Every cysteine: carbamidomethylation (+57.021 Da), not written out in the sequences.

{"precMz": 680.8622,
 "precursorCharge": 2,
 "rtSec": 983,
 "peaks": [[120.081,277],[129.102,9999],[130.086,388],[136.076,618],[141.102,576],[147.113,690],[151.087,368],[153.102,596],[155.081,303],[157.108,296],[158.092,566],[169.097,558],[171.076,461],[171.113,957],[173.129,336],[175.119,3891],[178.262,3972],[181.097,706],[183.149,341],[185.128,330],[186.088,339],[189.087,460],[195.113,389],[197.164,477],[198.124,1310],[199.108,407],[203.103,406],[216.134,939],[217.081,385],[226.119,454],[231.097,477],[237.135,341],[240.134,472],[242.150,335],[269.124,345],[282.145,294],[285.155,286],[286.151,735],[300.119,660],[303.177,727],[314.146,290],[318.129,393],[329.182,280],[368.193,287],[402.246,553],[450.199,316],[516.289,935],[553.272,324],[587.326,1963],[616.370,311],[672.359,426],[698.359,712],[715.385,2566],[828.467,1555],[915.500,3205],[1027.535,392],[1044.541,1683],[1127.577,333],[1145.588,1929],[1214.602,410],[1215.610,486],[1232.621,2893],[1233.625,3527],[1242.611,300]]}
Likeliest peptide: KSTESLQANVQR, probability 99%
Mods: none; Error: -0.6 ppm; Explained intensity: 58%; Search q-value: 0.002; Source protein: Large ribosomal subunit protein eL13 (RPL13, P26373); Position in protein: 105-116; Organism: Homo sapiens; Observed mass: 1359.710 Da; Residues whose order the peaks leave open: none
Identified fragments: 157.108 (y1-H2O); 158.092 (y1-NH3); 171.076 (internal ST-H2O); 175.119 (y1); 186.088 (internal AN); 189.087 (internal ST); 198.124 (b2-H2O); 199.108 (b2-NH3); 203.103 (internal TE-CO); 216.134 (b2); 217.081 (internal ES); 231.097 (internal TE); 242.150 (internal LQ); 285.155 (internal ANV); 286.151 (y2-NH3); 300.119 (internal STE-H2O); 303.177 (y2); 314.146 (internal QAN); 318.129 (internal STE); 329.182 (internal SLQ); 402.246 (y3); 516.289 (y4); 587.326 (y5); 698.359 (y6-NH3); 715.385 (y6); 828.467 (y7); 915.500 (y8); 1044.541 (y9); 1127.577 (y10-H2O); 1145.588 (y10); 1214.602 (y11-H2O); 1215.610 (y11-H2O M+1); 1232.621 (y11); 1233.625 (y11 M+1)

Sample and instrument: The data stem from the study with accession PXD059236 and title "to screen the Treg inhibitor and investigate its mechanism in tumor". Taxon: Homo sapiens. The sample: strain: HEK293T expressing RUNX1-Clu-Myc; genotype: overexpression of RUNX1-Clu-Myc; treatment: MG132 then Lanatoside C; dose: MG132 5 µM; time: MG132 1 h, then Lanatoside C 6 h. Proteolysis: trypsin. Recorded with HCD fragmentation (instrument: Orbitrap Fusion Lumos).